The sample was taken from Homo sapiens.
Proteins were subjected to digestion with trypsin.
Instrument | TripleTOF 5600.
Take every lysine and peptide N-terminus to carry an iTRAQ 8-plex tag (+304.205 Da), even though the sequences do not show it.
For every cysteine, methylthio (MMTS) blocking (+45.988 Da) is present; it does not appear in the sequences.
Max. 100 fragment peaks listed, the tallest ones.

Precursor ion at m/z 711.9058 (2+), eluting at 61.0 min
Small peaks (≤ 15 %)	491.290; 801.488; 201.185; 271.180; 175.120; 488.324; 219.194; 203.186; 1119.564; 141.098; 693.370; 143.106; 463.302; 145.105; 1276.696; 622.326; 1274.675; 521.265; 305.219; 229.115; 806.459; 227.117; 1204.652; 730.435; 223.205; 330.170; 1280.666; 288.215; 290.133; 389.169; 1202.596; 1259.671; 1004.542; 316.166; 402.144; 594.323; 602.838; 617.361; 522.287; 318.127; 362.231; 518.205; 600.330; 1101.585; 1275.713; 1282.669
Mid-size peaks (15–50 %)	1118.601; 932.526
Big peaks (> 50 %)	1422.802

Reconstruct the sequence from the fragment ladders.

With m/z 711.9058 and charge 2+, the precursor has a neutral mass of 1421.797 Da.

We read the y series from the C-terminus, starting from water plus a proton (19.018):
y1 175.120: +156.102 = R
y? 488.324: +313.204 = unidentified residues
y? 617.361: +129.037 = E
y? 730.435: +113.074 = L/I
y? 801.488: +71.053 = A
y? 932.526: +131.038 = M
Subtracting the last y ion from MH+: 490.28 = W with the terminal +304.21

Take a proton (1.007) as the start and read the b series from the N-terminus:
b1 491.290: +490.283 = W with the terminal +304.21
b2 622.326: +131.036 = M
b3 693.370: +71.044 = A
b4 806.459: +113.089 = L/I

Reading, N- to C-terminus: WMALE{313.204}R (unresolved stretches are given as masses). L stands for leucine or isoleucine, which have the same mass.

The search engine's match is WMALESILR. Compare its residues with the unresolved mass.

313.204 = SIL (calculated 313.200)
The whole peptide comes to 1421.801 Da, against 1421.797 measured.

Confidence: 99%
Fragment annotation: p at 1422.802; y8 at 932.526; b1 at 491.290; y7 at 801.488; y2-NH3 at 271.180; y1 at 175.120; y4 at 488.324; b3 at 693.370; a1 at 463.302; b2 at 622.326; b4 at 806.459; y6 at 730.435; y5 at 617.361; y5-NH3 at 600.330